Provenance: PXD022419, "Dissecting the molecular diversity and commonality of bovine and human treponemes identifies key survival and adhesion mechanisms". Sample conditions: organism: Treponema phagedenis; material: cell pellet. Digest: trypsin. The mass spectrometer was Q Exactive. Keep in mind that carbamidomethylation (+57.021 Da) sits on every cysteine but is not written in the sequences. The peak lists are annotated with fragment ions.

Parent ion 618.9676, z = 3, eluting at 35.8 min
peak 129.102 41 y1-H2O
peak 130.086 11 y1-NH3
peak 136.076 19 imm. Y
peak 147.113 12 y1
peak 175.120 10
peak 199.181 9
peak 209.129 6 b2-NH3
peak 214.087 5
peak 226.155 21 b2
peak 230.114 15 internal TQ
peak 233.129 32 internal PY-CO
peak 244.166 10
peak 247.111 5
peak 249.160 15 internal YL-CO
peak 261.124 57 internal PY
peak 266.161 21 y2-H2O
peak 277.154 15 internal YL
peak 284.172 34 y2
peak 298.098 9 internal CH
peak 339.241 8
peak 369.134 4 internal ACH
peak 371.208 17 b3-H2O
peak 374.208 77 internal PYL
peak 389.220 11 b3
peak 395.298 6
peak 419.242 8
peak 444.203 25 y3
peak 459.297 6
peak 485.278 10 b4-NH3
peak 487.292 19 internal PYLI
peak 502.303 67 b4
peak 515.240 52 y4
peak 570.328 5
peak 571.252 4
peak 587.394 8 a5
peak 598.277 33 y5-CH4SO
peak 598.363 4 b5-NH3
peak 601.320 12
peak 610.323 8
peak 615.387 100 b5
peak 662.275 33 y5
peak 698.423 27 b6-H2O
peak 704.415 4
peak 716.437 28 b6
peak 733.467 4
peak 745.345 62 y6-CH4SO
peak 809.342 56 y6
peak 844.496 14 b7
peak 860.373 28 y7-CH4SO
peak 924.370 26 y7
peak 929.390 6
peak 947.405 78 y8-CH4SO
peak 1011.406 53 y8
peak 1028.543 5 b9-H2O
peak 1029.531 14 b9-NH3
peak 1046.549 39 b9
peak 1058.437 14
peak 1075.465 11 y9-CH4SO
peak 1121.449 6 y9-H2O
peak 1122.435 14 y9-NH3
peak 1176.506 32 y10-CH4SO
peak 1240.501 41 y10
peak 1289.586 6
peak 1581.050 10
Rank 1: KPYLITQSDFM[Oxidation]ACHK
Assignment confidence: 0.99
Modified residues: oxidation on M11
Chemical formula: C82H127N21O24S2
Precursor mass error: +0.3 ppm
Bonds covered: 13 of 14
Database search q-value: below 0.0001